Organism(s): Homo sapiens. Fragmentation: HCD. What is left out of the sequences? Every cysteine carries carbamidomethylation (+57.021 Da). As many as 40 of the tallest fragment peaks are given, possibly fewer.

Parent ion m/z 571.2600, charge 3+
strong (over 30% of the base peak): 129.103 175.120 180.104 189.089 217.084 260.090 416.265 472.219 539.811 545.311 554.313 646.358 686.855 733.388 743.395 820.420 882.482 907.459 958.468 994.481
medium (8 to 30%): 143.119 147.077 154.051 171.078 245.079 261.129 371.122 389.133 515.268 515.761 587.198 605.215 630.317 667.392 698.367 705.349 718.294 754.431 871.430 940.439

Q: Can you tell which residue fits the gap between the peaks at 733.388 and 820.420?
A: The interval measures 87.032 and matches serine (S), residue mass 87.032.

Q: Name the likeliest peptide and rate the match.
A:
* SESGDELSSSSTEQIR | 90%

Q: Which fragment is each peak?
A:
175.120: y_1
189.089: a_2
217.084: b_2
245.079: internal-DE
260.090: internal-SGD
389.133: internal-ESGD
416.265: y_3
545.311: y_4
587.198: b_6-H2O
605.215: b_6
646.358: y_5
718.294: b_7
733.388: y_6
820.420: y_7
907.459: y_8
994.481: y_9

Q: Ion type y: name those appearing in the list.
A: y1, y3, y4, y5, y6, y7, y8 and y9.